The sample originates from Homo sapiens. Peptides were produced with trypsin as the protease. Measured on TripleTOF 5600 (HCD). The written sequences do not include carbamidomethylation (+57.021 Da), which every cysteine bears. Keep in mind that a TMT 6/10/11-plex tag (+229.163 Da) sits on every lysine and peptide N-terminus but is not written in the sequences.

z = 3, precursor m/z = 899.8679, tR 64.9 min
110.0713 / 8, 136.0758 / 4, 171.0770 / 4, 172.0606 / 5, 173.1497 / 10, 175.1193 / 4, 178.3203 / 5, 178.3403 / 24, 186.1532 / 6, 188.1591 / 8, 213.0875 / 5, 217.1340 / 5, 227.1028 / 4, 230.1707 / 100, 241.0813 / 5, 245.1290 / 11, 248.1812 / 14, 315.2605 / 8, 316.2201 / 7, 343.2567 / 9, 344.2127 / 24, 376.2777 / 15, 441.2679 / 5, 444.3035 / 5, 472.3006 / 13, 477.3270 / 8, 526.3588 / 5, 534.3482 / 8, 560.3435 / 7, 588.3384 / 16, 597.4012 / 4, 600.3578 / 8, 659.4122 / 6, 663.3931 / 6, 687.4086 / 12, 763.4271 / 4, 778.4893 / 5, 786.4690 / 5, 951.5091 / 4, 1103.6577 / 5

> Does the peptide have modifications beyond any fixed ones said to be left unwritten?
Nope.

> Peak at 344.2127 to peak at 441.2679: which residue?
Spacing 97.0552 -> proline (P), residue mass 97.0528.

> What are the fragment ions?
376.2777: y1 +K; 477.3270: y2 +T; 778.4893: y5 +TTV; 1103.6577: y8 +PEV; 344.2127: b1 +N; 441.2679: b2 +P; 588.3384: b3 +F; 687.4086: b4 +V; 786.4690: b5 +V; 316.2201: a1; 560.3435: a3; 659.4122: a4; 526.3588: internal APK; 230.1707: intact tag

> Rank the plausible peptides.
NPFVVPDAPKAPEVTTVTK
Probability correct: 99%

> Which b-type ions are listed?
b1, b2, b3, b4 and b5.

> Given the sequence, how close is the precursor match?
The error is +3.6 ppm, given a calculated m/z of 899.8647.

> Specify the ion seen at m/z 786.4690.
The annotation at m/z 786.4690 is b5, which stands for the first 5 residues (NPFVV), charge 1+.